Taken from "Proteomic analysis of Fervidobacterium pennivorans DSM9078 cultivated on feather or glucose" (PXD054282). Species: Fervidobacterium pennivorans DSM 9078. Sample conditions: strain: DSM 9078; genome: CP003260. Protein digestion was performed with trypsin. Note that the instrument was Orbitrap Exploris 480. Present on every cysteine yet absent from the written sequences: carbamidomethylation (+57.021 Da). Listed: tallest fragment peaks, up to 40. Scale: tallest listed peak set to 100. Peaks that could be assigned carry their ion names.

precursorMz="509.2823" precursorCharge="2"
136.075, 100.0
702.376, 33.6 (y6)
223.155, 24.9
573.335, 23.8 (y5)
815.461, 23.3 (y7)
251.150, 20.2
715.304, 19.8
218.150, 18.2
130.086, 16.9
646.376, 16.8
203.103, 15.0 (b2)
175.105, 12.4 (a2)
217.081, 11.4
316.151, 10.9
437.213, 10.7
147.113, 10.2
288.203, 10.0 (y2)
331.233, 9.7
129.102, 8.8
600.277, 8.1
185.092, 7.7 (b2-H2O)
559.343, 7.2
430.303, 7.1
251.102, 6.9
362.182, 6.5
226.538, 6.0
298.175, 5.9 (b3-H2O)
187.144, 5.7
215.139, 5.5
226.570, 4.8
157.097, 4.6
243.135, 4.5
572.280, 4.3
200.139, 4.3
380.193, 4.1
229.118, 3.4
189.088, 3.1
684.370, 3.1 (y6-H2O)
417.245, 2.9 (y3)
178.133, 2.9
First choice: TTIEGVEIR 0.99
Modifications: none
Elemental formula: C43H76N12O16
Intensity explained: 27%
Backbone bonds with an ion: 5 of 8
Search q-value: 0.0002
Protein: 3-oxoacyl-[acyl-carrier-protein] synthase 2 (Ferpe_0891, H9UBW0)
Position in protein: 381-389
Residues the ladder does not order: G5-V6, I8-R9
Probable co-eluting peptide: HIEGYDYSEVIAK [z=3] - 147.11 y1; 218.15 y2; 251.15 b2; 331.23 y3; 380.19 b3; 430.30 y4; 437.21 b4; 559.34 y5; 600.28 b5; 646.38 y6; 715.30 b6